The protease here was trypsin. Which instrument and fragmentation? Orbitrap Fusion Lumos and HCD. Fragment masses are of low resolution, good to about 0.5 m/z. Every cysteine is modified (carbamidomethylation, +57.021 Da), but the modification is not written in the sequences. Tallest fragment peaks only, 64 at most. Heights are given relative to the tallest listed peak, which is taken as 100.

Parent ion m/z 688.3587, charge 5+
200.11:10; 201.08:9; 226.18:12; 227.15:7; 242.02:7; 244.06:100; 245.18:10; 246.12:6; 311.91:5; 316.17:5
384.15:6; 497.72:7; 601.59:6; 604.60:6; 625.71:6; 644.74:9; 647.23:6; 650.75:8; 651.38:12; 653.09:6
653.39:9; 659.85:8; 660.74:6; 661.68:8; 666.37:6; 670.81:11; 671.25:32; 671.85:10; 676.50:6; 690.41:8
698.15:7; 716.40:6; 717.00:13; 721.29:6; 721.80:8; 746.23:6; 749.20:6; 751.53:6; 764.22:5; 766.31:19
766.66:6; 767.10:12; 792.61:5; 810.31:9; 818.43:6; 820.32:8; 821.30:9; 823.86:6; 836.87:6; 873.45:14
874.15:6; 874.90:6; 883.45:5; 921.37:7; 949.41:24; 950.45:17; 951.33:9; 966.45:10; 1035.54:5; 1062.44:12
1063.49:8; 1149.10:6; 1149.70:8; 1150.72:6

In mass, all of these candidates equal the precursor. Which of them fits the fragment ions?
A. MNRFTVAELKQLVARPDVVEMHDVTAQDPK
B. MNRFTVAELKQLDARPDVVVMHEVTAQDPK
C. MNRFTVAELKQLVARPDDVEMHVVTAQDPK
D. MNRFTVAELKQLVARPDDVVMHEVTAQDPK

Option A: MNRFTVAELKQLVARPDVVEMHDVTAQDPK. Matched b and y fragment ions: 16 for A, 11 for B, 13 for C and 12 for D.

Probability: 99%
What each peak is:
- y2, 244.06
- y8, 873.45
- b6, 749.20
- b7, 820.32
- b8, 949.41
- b9, 1062.44
- b11²⁺, 659.85
- b12²⁺, 716.40
- b20²⁺, 1149.10
- b21³⁺, 810.31
- y2-H2O, 226.18
- b3-H2O, 384.15
- b13²⁺ or b20³⁺, 766.31
- b8 13C, 950.45
- b9 13C, 1063.49